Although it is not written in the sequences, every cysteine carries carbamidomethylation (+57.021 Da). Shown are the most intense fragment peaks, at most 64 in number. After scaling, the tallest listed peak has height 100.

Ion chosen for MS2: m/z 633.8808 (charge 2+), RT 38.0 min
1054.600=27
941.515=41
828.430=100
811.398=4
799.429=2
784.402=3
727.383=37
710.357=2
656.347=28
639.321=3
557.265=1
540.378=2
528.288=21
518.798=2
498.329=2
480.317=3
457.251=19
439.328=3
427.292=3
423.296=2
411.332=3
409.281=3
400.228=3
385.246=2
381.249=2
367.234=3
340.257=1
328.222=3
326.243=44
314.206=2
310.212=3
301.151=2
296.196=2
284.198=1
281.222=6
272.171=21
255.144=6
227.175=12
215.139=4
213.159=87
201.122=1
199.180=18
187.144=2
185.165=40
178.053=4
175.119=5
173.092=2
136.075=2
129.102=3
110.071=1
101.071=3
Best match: VLLITAQAGQPR [0.99]
PTMs: none
Chemical formula: C56H99N17O16
Calculated mass: 1265.7456 Da
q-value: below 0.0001
Protein match: Uncharacterized protein (RAM_45390, A0A9R0P731)
Protein's organism: Amycolatopsis mediterranei
Order not shown by the fragments: V1-L2
Peak assignments: {"175.119": "y1 +R", "272.171": "y2 +P", "400.228": "y3 +Q", "457.251": "y4 +G", "528.288": "y5 +A", "656.347": "y6 +Q", "727.383": "y7 +A", "828.430": "y8 +T", "941.515": "y9 +I", "1054.600": "y10 +L", "213.159": "b2 +VL", "326.243": "b3 +L", "439.328": "b4 +I", "540.378": "b5 +T", "255.144": "y2-NH3", "639.321": "y6-NH3", "710.357": "y7-NH3", "811.398": "y8-NH3", "518.798": "y10-H2O^2", "185.165": "a2", "411.332": "a4", "173.092": "int. TA", "187.144": "int. IT-CO", "199.180": "int. LL-CO", "215.139": "int. IT", "227.175": "int. LL", "301.151": "int. TAQ", "310.212": "int. LIT-H2O", "328.222": "int. LIT", "340.257": "int. LLI", "101.071": "Q immonium"}

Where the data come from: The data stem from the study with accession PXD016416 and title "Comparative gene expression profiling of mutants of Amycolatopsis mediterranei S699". The sample derives from Amycolatopsis mediterranei S699. Proteolysis was carried out with trypsin. The data come from Q Exactive.